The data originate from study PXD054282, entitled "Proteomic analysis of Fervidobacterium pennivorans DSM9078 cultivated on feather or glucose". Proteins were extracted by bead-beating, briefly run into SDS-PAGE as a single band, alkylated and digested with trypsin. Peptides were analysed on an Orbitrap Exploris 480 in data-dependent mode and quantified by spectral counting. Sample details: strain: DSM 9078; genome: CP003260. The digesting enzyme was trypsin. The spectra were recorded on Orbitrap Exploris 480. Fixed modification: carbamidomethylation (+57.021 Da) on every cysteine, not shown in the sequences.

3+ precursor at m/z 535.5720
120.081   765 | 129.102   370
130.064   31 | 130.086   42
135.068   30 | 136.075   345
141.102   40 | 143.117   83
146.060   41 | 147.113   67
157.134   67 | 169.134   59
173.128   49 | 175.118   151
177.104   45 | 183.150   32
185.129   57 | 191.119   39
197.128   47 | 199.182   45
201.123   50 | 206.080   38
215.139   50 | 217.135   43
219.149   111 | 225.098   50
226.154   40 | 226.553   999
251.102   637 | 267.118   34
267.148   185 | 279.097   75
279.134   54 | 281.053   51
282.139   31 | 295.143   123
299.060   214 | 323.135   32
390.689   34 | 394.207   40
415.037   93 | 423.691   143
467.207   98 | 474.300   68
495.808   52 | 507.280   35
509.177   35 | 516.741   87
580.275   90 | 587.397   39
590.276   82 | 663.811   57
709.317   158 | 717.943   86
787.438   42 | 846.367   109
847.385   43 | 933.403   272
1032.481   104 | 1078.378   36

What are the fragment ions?
175.118 is y1 +R, 580.275 is y4 +EFE, 709.317 is y5 +E, 846.367 is y6 +H, 423.691 is y6 2+, 933.403 is y7 +S, 467.207 is y7 2+, 1032.481 is y8 +V, 516.741 is y8 2+, 590.276 is y9 2+ +F, 663.811 is y10 2+ +F, 279.097 is b2 +DY, 251.102 is a2, 225.098 is int(SH), 267.148 is int(FF-CO), 295.143 is int(FF), 120.081 is F immonium, 136.075 is Y immonium

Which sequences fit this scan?
- DYFFVSHEEFER (confident, 99%)

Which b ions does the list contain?
b2.

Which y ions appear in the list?
y1, y4, y5, y6, y7, y8, y9 and y10.

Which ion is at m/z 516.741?
That peak, m/z 516.741, is y8 2+: the last 8 residues (VSHEEFER), charge 2+.